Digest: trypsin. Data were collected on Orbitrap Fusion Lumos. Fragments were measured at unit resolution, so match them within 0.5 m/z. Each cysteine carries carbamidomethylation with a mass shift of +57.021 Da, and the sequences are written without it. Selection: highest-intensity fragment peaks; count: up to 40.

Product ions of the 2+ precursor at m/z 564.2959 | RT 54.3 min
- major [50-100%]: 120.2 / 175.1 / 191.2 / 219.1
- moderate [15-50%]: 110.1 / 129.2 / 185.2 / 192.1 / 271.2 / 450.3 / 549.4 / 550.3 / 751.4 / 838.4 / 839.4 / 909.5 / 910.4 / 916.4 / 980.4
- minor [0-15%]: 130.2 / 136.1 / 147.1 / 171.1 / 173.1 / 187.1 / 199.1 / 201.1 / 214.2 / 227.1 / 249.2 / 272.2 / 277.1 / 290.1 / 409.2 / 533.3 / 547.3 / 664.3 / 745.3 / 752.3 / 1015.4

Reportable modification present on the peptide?
No, nothing to report.

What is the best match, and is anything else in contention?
{"FAASSDVFKR": "secure, 99%"}

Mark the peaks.
y1 175.1, a2 191.2, b2-H2O 201.1, b2 219.1, b3 290.1, y3 450.3, y4 549.4, y5 664.3, y6 751.4, y7 838.4, y7 isotope 839.4, y8 909.5, y8 isotope 910.4, y9 980.4

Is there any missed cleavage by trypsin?
The peptide has 1, after K9.

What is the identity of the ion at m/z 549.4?
Ion: y4. m/z: 549.4. Corresponds to the last 4 residues (VFKR), charge 1+.